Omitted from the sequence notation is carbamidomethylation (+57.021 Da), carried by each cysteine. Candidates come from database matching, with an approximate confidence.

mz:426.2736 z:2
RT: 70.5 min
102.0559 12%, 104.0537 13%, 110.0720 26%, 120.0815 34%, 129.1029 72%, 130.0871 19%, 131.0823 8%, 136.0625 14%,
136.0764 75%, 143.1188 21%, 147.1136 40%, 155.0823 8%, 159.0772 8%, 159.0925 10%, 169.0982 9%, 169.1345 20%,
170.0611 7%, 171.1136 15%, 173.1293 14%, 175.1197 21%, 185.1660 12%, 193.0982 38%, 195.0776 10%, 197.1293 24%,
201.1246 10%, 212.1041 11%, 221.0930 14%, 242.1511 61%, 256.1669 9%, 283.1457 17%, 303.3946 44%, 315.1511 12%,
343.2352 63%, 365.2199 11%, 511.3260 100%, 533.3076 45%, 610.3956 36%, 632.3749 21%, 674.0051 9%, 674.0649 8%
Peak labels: y1 = 147.1136, y3 = 343.2352, y5 = 511.3260, y5²⁺ = 256.1669, y6 = 610.3956, b3 = 242.1511, y1-H2O = 129.1029, y1-NH3 = 130.0871, internal VPAP = 365.2199
Proposed sequence: AGIVPAPVK, confident
Modified residues: none; Monoisotopic mass: 850.5276 Da; Error: +5.9 ppm; Backbone bonds with an ion: 4 of 8; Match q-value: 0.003; Peptide ends: one end was not made by the enzyme; Order not fixed by the main ion series: A1-I3, P5-A6, P7-V8

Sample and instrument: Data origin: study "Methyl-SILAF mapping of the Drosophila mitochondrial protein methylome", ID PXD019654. Sampled organism(s): Drosophila melanogaster. Protease used: trypsin. Peptides were fragmented with HCD.